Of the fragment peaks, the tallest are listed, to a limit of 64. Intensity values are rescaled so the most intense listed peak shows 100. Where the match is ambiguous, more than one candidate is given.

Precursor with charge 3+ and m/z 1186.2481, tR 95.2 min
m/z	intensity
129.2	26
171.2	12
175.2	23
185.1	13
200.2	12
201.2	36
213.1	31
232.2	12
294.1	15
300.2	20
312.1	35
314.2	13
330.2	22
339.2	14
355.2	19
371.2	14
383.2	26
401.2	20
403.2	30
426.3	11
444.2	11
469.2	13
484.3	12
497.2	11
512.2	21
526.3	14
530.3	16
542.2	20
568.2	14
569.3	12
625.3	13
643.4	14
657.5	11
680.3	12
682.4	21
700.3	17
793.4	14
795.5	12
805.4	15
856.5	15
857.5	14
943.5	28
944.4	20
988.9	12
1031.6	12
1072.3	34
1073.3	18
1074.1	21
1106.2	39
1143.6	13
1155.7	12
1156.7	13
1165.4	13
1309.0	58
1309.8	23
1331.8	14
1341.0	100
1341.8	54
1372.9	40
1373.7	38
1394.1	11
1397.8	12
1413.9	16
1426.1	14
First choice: ETVAELGLPVVVRPSFTM[+15.9949]GGLGSGM[+15.9949]AYSAEDVER (0.90)
Modifications: oxidation on M18 and oxidation on M25
Elemental formula: C153H246N40O53S2
Monoisotopic mass: 3555.7225 Da
Precursor error: -0.0 ppm
Matched intensity: 31%
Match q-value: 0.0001
Explained peaks: 175.2: y1, 201.2: b4 2+, 213.1: b2-H2O, 312.1: b3-H2O, 330.2: b3, 383.2: b4-H2O, 401.2: b4, 403.2: y3, 512.2: b5-H2O, 530.3: b5, 625.3: b6-H2O, 643.4: b6, 682.4: b13 2+ or b7-H2O, 700.3: b7 or y6-H2O, 795.5: b8-H2O, 805.4: y7, 1143.6: y33 3+, 1372.9: y26 2+

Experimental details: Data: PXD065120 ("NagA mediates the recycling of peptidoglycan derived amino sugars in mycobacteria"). Biological source: Mycolicibacterium smegmatis. Sample details: material: whole cells; medium: Middlebrook 7H9; time: mid-exponential phase (OD600 0.8); genotype: wild type. Digestion of the proteins employed trypsin. The instrument used was Orbitrap Fusion. Fragment m/z values are accurate only to about 0.5.